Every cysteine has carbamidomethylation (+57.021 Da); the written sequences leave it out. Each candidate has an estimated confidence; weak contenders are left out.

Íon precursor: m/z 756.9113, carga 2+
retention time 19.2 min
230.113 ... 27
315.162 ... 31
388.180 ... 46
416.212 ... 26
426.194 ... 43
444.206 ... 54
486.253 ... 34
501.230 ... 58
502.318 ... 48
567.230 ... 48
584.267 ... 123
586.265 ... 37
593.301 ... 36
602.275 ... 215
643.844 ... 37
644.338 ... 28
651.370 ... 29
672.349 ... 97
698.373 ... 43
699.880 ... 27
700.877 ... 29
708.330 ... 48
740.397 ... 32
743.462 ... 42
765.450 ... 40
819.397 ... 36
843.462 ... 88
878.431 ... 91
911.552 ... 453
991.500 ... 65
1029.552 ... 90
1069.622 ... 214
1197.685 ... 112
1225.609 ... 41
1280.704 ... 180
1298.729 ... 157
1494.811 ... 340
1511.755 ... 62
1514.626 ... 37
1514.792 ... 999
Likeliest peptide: VDTQGTPALQELIK, probability 0.75; VDTQGTPALQEILK, probability 0.20
The sequence fits with Ile and with Leu.
Observed mass: 1511.808 Da
Marked peaks (first sequence):
230.113 ... 27 = int(TQ)
315.162 ... 31 = ?
388.180 ... 46 = int(TQGT)
416.212 ... 26 = a4
426.194 ... 43 = b4-H2O
444.206 ... 54 = b4
486.253 ... 34 = ?
501.230 ... 58 = b5
502.318 ... 48 = y4
567.230 ... 48 = ?
584.267 ... 123 = b6-H2O
586.265 ... 37 = ?
593.301 ... 36 = ?
602.275 ... 215 = b6
643.844 ... 37 = ?
644.338 ... 28 = ?
651.370 ... 29 = ?
672.349 ... 97 = ?
698.373 ... 43 = y13-H2O 2+
699.880 ... 27 = ?
700.877 ... 29 = ?
708.330 ... 48 = ?
740.397 ... 32 = ?
743.462 ... 42 = y6
765.450 ... 40 = ?
819.397 ... 36 = ?
843.462 ... 88 = ?
878.431 ... 91 = ?
911.552 ... 453 = y8
991.500 ... 65 = ?
1029.552 ... 90 = ?
1069.622 ... 214 = y10
1197.685 ... 112 = y11
1225.609 ... 41 = ?
1280.704 ... 180 = y12-H2O
1298.729 ... 157 = y12
1494.811 ... 340 = ?
1511.755 ... 62 = ?
1514.626 ... 37 = ?
1514.792 ... 999 = ?

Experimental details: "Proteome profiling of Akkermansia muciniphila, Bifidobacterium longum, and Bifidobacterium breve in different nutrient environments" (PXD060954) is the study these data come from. Material from Akkermansia muciniphila ATCC BAA-835 was analysed. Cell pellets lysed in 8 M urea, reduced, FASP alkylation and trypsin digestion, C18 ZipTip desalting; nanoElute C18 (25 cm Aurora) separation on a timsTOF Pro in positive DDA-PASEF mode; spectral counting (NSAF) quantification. The sample: strain: ATCC BAA-835; treatment: monoculture; medium: BHI base medium; material: cell pellet; time: 24 h. The digestion used trypsin. Mass spectrometer: timsTOF Pro.